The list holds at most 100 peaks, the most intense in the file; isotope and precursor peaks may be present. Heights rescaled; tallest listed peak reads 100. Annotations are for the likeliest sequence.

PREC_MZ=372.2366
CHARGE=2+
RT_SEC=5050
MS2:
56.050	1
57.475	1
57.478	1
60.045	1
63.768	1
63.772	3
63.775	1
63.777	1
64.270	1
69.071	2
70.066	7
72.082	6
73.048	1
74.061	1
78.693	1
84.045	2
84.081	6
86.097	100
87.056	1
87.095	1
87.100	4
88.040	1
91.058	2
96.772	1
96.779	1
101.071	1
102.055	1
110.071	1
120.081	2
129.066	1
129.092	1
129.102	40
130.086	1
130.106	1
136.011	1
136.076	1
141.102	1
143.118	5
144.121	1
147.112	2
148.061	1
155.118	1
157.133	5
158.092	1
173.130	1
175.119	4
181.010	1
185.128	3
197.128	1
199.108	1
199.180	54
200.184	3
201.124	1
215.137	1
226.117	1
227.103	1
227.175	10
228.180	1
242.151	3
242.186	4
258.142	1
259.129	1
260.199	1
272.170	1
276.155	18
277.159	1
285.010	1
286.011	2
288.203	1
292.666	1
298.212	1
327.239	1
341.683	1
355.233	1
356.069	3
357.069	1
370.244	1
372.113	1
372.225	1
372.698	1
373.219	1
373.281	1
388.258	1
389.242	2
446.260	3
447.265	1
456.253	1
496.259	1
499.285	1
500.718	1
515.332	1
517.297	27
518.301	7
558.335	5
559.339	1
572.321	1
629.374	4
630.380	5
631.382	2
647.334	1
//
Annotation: y1 +E at 148.061, y2 +K at 276.155, y3 +I at 389.242, y4 +G at 446.260, y5 +A at 517.297, y6 +I at 630.380, b2 +LI at 227.175, b3 +A at 298.212, b4 +G at 355.233, y2-H2O at 258.142, y2-NH3 at 259.129, y5-H2O at 499.285, a2 at 199.180, a4 at 327.239, internal AG-CO at 101.071, internal AG at 129.066, internal IA-CO at 157.133, internal IA at 185.128, internal IAG at 242.151, internal IK at 242.186, internal AGIK at 370.244, immonium E-H2O at 84.045, immonium K-NH3 at 84.081, immonium L/I at 86.097, immonium E at 102.055, immonium L/I isotope at 87.100, a2 isotope at 200.184, b2 isotope at 228.180, y2 isotope at 277.159, y4 isotope at 447.265, y5 isotope at 518.301, y6 isotope at 631.382
Best match: LIAGIKE
Assignment confidence: 0.99
Other contenders: none close
Molecular formula: C34H62N8O10
Share of listed intensity explained: 69%
Backbone bonds with an ion: 6 of 6
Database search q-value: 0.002
Observed mass: 742.459 Da

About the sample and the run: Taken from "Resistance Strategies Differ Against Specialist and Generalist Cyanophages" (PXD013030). Sample conditions: organism: Synechococcus; treatment: cyanophage infection. The sample was digested using trypsin. Spectra from Q Exactive, fragmentation method HCD.